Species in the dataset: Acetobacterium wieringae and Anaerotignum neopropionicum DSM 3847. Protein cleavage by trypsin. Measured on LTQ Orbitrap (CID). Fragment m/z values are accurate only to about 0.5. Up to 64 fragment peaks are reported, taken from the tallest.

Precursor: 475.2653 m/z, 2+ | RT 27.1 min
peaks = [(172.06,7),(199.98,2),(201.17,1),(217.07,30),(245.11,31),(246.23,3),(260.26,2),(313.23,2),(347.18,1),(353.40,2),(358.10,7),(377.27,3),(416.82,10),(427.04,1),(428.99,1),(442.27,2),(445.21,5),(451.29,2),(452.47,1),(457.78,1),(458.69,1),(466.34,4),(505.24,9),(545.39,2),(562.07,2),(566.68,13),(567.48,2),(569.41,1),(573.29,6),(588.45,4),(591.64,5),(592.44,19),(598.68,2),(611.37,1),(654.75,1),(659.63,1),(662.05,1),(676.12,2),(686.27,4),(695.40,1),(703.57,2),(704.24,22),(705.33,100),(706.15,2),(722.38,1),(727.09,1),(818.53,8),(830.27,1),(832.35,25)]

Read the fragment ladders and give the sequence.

Converting the precursor at m/z 475.2653 (2+) to neutral mass gives 948.516 Da.

For the y series, read from the C-terminus and start from water plus a proton (19.018):
y? 377.27: +358.25 = an unassigned stretch
y? 505.24: +127.97 = perhaps K/Q, or A + G (order unknown)
y? 592.44: +87.20 = S
y? 705.33: +112.89 = L/I
y? 818.53: +113.20 = L/I
Last y -> MH+ (whole peptide): 130.99 = M

b ladder, read from the N-terminal end, beginning with a proton (1.007):
b2 245.11: +244.10 = perhaps D + E, or F + P, or L/I + M, or M(+15.99) + P (order unknown)
b3 358.10: +112.99 = L/I
b4 445.21: +87.11 = S
b? 573.29: +128.08 = perhaps K/Q, or A + G (order unknown)
b? 704.24: +130.95 = M
b? 832.35: +128.11 = K/Q
From the last b ion to the whole peptide (MH+, less water): 99.16 = V

Partial sequence: MLLS(128.08 Da)M(K/Q)V. Read L as L or I.

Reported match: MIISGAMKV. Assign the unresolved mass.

128.08 = GA (calculated 128.059)
Whole peptide: calculated 948.514 Da, measured 948.516.

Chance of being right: 99%
Annotated peaks:
217.07,a(2)
245.11,b(2)
353.40,y(7)++
358.10,b(3)
377.27,y(3)
416.82,b(8)++
445.21,b(4)
466.34,precursor-H2O++
505.24,y(5)
545.39,a(6)
573.29,b(6)
592.44,y(6)
686.27,b(7)-H2O
704.24,b(7)
705.33,y(7)
706.15,y(7) 13C
818.53,y(8)
832.35,b(8)